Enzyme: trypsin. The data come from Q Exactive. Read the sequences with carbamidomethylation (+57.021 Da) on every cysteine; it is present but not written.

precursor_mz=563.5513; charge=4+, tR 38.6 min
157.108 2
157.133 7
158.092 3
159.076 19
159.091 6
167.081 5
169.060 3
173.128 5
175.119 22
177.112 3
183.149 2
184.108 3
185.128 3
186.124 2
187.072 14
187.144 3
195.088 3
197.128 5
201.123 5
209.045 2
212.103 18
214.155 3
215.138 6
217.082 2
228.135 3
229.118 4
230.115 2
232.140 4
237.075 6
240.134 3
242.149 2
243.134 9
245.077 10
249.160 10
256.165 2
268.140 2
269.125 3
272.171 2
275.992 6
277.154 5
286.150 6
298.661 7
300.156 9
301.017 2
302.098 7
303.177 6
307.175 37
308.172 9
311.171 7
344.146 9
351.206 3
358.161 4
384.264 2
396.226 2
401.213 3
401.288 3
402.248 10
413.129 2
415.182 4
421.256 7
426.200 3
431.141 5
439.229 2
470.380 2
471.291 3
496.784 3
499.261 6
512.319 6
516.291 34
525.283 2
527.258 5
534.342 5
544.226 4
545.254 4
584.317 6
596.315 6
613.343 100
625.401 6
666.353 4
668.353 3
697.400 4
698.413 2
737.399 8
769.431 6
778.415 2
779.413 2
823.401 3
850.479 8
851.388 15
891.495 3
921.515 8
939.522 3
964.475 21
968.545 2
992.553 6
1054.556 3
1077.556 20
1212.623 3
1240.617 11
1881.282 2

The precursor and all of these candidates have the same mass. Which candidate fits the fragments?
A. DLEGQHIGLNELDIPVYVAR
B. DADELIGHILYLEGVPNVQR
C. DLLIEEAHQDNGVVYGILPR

DADELIGHILYLEGVPNVQR, listed as B.

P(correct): 0.99
Fragment matches:
613.34  y(5)
307.18  y(5)++
516.29  y(4)
175.12  y(1)
964.48  b(9)
1077.56  b(10)
159.08  a(2)
212.10  int PN
851.39  b(8)
187.07  b(2)
1240.62  b(11)
245.08  int DE
402.25  y(3)
249.16  int LY-CO
243.13  int EL
300.16  int LEG
308.17  int IGH
298.66  y(5)-NH3++
302.10  b(3)
311.17  int VPN
421.26  int LIGH
215.14  int EL-CO
286.15  y(2)-NH3
769.43  y(7)
596.32  y(5)-NH3
303.18  y(2)
499.26  y(4)-NH3
431.14  b(4)
197.13  int VP
277.15  int LY
544.23  b(5)
358.16  int DEL
228.14  int VQ
195.09  int GH
184.11  int PN-CO
823.40  a(8)
158.09  y(1)-NH3
169.06  b(2)-H2O
668.35  b(12)-H2O++
1212.62  a(11)
426.20  b(8)++
217.08  int DE-CO
439.23  int PNVQ
413.13  b(4)-H2O
157.11  y(1)-H2O